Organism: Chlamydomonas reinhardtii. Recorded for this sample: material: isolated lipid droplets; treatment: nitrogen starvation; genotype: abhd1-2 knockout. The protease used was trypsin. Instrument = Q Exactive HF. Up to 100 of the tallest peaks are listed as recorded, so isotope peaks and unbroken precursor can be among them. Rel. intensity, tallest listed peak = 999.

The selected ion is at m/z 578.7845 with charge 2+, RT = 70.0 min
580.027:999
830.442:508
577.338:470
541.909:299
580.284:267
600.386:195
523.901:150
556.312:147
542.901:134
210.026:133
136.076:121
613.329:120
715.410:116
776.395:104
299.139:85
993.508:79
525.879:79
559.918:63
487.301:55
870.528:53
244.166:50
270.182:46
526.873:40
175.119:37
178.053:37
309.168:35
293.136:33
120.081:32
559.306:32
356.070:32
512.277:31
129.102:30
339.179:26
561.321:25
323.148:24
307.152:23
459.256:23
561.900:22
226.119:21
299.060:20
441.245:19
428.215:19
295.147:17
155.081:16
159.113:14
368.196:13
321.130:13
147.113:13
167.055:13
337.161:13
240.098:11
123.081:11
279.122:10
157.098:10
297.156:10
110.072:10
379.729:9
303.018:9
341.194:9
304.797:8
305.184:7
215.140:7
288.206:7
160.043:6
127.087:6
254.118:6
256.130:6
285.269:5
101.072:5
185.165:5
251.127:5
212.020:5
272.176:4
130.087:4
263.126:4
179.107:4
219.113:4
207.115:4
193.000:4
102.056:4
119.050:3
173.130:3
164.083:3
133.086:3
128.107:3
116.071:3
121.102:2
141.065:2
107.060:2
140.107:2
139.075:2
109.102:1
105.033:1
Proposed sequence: YYDDIAQLR - 0.98
Modifications: none
Calculated monoisotopic mass: 1155.5560 Da
Matched intensity: 24%
Backbone bonds with an ion: 7 of 8
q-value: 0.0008
Protein: Acyl-coenzyme A oxidase (CHLRE_05g232002v5, A0A2K3DRX6)
Protein positions: 144-152
Organism: Chlamydomonas reinhardtii
Neutral mass: 1155.554 Da
Order taken from the database: A6-Q7
Fragment matches: 175.119 (y(1) +R) | 288.206 (y(2) +L) | 487.301 (y(4) +AQ) | 600.386 (y(5) +I) | 715.410 (y(6) +D) | 830.442 (y(7) +D) | 993.508 (y(8) +Y) | 299.139 (a(2)) | 428.215 (DIAQ internal) | 101.072 (imm(Q)) | 136.076 (imm(Y))